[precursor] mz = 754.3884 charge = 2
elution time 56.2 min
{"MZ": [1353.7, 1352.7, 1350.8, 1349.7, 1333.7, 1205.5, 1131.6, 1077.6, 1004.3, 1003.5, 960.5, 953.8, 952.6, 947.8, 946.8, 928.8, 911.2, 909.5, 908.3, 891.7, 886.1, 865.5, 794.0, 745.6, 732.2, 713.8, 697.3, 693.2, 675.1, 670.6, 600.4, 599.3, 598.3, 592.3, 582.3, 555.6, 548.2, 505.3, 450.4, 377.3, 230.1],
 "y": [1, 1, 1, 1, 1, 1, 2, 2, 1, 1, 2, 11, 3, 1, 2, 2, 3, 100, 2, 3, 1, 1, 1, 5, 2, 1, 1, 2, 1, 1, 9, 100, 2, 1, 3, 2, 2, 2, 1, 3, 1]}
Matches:
- (tmt)-FQSTTDPAQQR (0.99)
Modifications: a TMT 6/10/11-plex tag on the N-terminus; Elemental formula: C61[13C]4H103N18[15N]O22; Monoisotopic mass: 1506.7630 Da; Share of listed intensity explained: 78%; Source protein: PH domain-containing protein (PAPYR_1383, A0ABQ8UWR7); Precursor neutral mass: 1506.762 Da
Fragment ions:
377.3 → b1
505.3 → b2
582.3 → y5-NH3
599.3 → y5
600.4 → y5 13C
745.6 → parent-H2O²⁺
891.7 → b6-H2O
909.5 → b6

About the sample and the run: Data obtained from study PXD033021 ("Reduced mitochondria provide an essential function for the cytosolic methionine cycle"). Sample: Paratrimastix pyriformis. Sample conditions: material: cells; tmt channels: differential centrifugation subcellular fractions (LOPIT). The protease here was trypsin. Instrument and fragmentation method: Orbitrap Fusion, CID. MS2 resolution: low (0.5 m/z tolerance).